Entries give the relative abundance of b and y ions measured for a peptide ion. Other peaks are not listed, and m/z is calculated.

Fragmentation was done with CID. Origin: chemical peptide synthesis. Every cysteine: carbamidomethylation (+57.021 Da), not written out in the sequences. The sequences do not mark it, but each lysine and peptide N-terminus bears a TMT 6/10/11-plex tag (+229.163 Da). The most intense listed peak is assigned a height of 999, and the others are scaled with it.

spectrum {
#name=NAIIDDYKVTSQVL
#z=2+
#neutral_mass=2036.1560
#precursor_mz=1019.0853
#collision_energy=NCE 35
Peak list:
344.213 <13> [b1]
359.229 <38> [y3]
415.250 <25> [b2]
446.261 <51> [y4]
528.334 <25> [b3]
641.418 <38> [b4]
696.400 <76> [b8^2]
698.880 <341> [y10^2]
745.935 <114> [b9^2]
755.422 <164> [y11^2]
756.445 <76> [b5]
796.458 <152> [b10^2]
811.964 <63> [y12^2]
839.974 <126> [b11^2]
847.482 <51> [y13^2]
871.472 <126> [b6]
904.004 <493> [b12^2]
953.538 <999> [b13^2]
1003.635 <63> [y7]
1166.698 <126> [y8]
1281.725 <89> [y9]
1391.793 <25> [b8]
1396.752 <51> [y10]
1490.862 <13> [b9]
1509.836 <38> [y11]
1591.910 <25> [b10]
1622.920 <25> [y12]
1678.942 <13> [b11]
1693.957 <51> [y13]
1807.000 <13> [b12]
}

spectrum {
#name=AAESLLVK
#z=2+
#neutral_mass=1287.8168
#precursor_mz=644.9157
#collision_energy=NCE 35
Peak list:
301.207 <260> [b1]
372.244 <180> [b2]
376.276 <999> [y1]
475.344 <729> [y2]
501.287 <519> [b3]
588.428 <799> [y3]
701.403 <779> [b5]
788.544 <559> [y5]
814.487 <839> [b6]
913.556 <679> [b7]
917.587 <230> [y6]
988.624 <340> [y7]
}

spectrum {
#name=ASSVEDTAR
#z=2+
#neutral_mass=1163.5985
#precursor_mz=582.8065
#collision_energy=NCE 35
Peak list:
175.119 <110> [y1]
246.156 <10> [y2]
301.207 <80> [b1]
347.204 <699> [y3]
388.239 <50> [b2]
389.190 <20> [y7^2]
432.707 <20> [y8^2]
462.231 <200> [y4]
475.271 <90> [b3]
591.273 <20> [y5]
690.342 <40> [y6]
703.382 <280> [b5]
777.374 <50> [y7]
818.409 <999> [b6]
864.406 <130> [y8]
919.457 <100> [b7]
990.494 <130> [b8]
}

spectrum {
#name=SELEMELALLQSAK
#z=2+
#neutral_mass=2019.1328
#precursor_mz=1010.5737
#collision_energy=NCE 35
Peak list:
317.202 <30> [b1]
376.276 <240> [y1]
446.245 <270> [b2]
447.313 <220> [y2]
534.345 <360> [y3]
559.329 <230> [b3]
662.403 <440> [y4]
688.371 <599> [b4]
775.488 <679> [y5]
787.955 <10> [y12^2]
819.412 <340> [b5]
888.572 <539> [y6]
948.455 <879> [b6]
959.609 <549> [y7]
1061.539 <649> [b7]
1072.693 <400> [y8]
1132.576 <999> [b8]
1201.735 <280> [y9]
1245.660 <759> [b9]
1332.776 <370> [y10]
1358.744 <350> [b10]
1461.818 <190> [y11]
1486.802 <180> [b11]
1573.834 <60> [b12]
1574.902 <150> [y12]
1644.872 <30> [b13]
1703.945 <50> [y13]
}

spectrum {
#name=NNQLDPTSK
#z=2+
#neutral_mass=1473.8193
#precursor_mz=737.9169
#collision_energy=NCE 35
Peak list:
344.213 <30> [b1]
376.276 <80> [y1]
458.256 <30> [b2]
463.308 <40> [y2]
564.355 <10> [y3]
586.315 <70> [b3]
661.408 <999> [y4]
699.399 <80> [b4]
776.435 <70> [y5]
814.426 <919> [b5]
889.519 <40> [y6]
1012.526 <10> [b7]
1017.578 <10> [y7]
1099.558 <10> [b8]
1131.621 <30> [y8]
}

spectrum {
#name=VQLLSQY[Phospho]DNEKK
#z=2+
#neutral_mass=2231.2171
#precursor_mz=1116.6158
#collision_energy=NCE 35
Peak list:
329.239 <70> [b1]
376.276 <130> [y1]
457.297 <200> [b2]
570.381 <320> [b3]
683.465 <330> [b4]
731.871 <10> [y7^2]
733.534 <280> [y2]
770.497 <80> [b5]
775.387 <539> [y8^2]
862.576 <90> [y3]
888.471 <50> [y10^2]
898.556 <110> [b6]
928.982 <80> [b11^2]
952.500 <10> [y11^2]
976.619 <999> [y4]
1091.646 <90> [y5]
1141.586 <40> [b7]
1256.613 <569> [b8]
1334.676 <100> [y6]
1370.656 <20> [b9]
1499.698 <90> [b10]
1549.766 <250> [y8]
1662.850 <80> [y9]
1775.934 <50> [y10]
1856.956 <40> [b11]
}

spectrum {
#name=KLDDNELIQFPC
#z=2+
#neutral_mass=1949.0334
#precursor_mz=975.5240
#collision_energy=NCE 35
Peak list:
276.101 <40> [y2]
551.228 <20> [y4]
587.428 <250> [b1]
643.871 <440> [b7^2]
700.512 <539> [b2]
764.443 <480> [b9^2]
815.539 <280> [b3]
837.977 <999> [b10^2]
886.503 <50> [b11^2]
930.566 <150> [b4]
1020.482 <10> [y8]
1044.609 <20> [b5]
1173.652 <70> [b6]
1286.736 <140> [b7]
1399.820 <350> [b8]
1527.878 <210> [b9]
1674.947 <260> [b10]
}